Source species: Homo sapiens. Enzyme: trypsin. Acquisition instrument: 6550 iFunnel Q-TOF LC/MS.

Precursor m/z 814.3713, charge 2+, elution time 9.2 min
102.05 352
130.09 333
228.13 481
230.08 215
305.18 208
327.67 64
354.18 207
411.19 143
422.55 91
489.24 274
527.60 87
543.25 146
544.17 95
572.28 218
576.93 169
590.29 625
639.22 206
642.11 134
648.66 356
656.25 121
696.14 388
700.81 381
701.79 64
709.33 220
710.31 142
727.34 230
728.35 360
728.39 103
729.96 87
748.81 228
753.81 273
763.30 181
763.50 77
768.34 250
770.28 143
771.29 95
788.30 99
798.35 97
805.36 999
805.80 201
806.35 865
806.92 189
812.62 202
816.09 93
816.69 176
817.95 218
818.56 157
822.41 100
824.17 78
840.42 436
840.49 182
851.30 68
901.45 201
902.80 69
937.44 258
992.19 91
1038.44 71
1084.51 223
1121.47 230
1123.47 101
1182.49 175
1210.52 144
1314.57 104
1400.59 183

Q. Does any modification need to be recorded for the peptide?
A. No modification to report.

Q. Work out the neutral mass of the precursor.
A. With 1.00728 as the proton mass, (m/z − 1.00728) × 2 = 1626.728 Da.

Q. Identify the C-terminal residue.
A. R = arginine.

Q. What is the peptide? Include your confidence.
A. LNSNDEDIHTANER
Probability correct: 0.99

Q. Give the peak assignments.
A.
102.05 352 Imm-E
130.09 333 ?
228.13 481 b2
230.08 215 ?
305.18 208 ?
327.67 64 ?
354.18 207 ?
411.19 143 b4-H2O
422.55 91 ?
489.24 274 y4
527.60 87 ?
543.25 146 ?
544.17 95 ?
572.28 218 y5-H2O
576.93 169 ?
590.29 625 y5
639.22 206 ?
642.11 134 ?
648.66 356 ?
656.25 121 b6-NH3
696.14 388 ?
700.81 381 y12^2
701.79 64 ?
709.33 220 y6-H2O
710.31 142 y6-NH3
727.34 230 y6
728.35 360 ?
728.39 103 ?
729.96 87 ?
748.81 228 y13-H2O^2
753.81 273 ?
763.30 181 ?
763.50 77 ?
768.34 250 ?
770.28 143 b7-H2O
771.29 95 b7-NH3
788.30 99 b7
798.35 97 ?
805.36 999 prec-H2O^2
805.80 201 ?
806.35 865 ?
806.92 189 ?
812.62 202 ?
816.09 93 ?
816.69 176 ?
817.95 218 ?
818.56 157 ?
822.41 100 y7-H2O
824.17 78 ?
840.42 436 y7
840.49 182 ?
851.30 68 ?
901.45 201 ?
902.80 69 ?
937.44 258 y8-H2O
992.19 91 ?
1038.44 71 b9
1084.51 223 y9
1121.47 230 b10-H2O
1123.47 101 ?
1182.49 175 y10-NH3
1210.52 144 b11
1314.57 104 ?
1400.59 183 y12

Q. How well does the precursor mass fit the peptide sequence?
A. Referenced to the computed m/z of 814.3690, the error is +2.9 ppm.